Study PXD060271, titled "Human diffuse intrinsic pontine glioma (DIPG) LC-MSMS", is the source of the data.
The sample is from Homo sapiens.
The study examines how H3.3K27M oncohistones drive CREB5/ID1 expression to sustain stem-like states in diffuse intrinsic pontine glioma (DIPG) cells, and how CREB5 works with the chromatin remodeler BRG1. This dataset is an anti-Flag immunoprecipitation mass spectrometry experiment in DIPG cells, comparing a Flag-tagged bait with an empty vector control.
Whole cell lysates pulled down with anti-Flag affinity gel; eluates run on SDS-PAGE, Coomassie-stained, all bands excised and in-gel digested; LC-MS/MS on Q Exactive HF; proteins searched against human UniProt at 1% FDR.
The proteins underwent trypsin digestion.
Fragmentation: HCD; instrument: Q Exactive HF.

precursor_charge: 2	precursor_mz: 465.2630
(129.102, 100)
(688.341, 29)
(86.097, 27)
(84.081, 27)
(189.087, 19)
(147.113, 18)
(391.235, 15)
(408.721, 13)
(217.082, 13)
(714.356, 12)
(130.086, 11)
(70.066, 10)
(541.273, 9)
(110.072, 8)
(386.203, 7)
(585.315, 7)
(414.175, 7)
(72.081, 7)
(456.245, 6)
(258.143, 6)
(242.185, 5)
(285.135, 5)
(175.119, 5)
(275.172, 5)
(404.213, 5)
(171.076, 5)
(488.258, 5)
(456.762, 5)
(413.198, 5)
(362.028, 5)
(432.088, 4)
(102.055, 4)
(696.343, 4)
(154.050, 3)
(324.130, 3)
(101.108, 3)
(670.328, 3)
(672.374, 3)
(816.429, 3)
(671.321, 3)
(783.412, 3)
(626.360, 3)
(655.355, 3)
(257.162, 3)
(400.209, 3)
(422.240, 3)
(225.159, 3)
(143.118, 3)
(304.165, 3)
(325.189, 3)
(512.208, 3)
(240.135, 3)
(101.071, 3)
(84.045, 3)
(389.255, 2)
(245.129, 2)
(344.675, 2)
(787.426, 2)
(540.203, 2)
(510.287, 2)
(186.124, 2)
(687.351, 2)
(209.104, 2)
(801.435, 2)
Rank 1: LKFHEQK 99%
PTMs: none | Formula: C43H68N12O11 | Monoisotopic mass: 928.5131 Da | Precursor mass error: -1.7 ppm | Share of listed intensity explained: 64% | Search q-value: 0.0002 | Taxon: Homo sapiens
Ion assignments: 84.045 is Imm-E-H2O; 84.081 is Imm-K-NH3; 86.097 is Imm-L/I; 101.071 is Imm-Q; 101.108 is Imm-K; 102.055 is Imm-E; 110.072 is Imm-H; 129.102 is y1-H2O; 130.086 is y1-NH3; 147.113 is y1; 225.159 is b2-NH3; 242.185 is b2; 257.162 is y2-H2O; 258.143 is y2-NH3; 275.172 is y2; 344.675 is y5²⁺; 386.203 is y3-H2O; 389.255 is b3; 400.209 is y6-NH3²⁺; 404.213 is y3; 408.721 is y6²⁺; 414.175 is int. FHE; 541.273 is y4; 655.355 is b5; 670.328 is y5-H2O; 671.321 is y5-NH3; 688.341 is y5; 783.412 is b6; 816.429 is y6